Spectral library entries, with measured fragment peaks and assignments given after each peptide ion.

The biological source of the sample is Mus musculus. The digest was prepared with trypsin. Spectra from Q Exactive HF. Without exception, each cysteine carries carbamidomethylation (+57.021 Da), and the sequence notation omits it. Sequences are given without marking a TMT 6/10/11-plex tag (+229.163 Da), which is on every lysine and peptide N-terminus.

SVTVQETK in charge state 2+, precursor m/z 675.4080
101.072 0.07 Imm-Q; 172.108 0.04; 173.129 0.03 VT-CO internal; 173.150 0.08; 176.160 0.10
186.153 0.04; 188.160 0.11; 200.103 0.11; 201.124 0.03 VT internal; 228.135 0.03 VQ internal
230.171 1.00 whole tag; 289.208 0.20 a1; 302.589 0.04; 317.203 0.54 b1; 376.276 0.28 y1
388.276 0.19 a2; 398.261 0.03 b2-H2O; 416.271 0.34 b2; 473.293 0.08; 477.325 0.34 y2
489.324 0.10 a3; 499.308 0.09 b3-H2O; 517.319 0.44 b3; 588.393 0.11 a4; 598.377 0.08 b4-H2O
606.368 0.14 y3; 616.389 0.28 b4; 717.399 0.09 y4-NH3; 734.426 0.21 y4; 744.449 0.21 b5
833.499 0.13 y5; 845.496 0.03 a6; 873.491 0.14 b6; 934.544 0.14 y6; 1033.604 0.08 y7
1120.639 0.07; 1174.665 0.03; 1191.683 0.13; 1192.678 0.25; 1195.692 0.16
Assignment confidence: 99%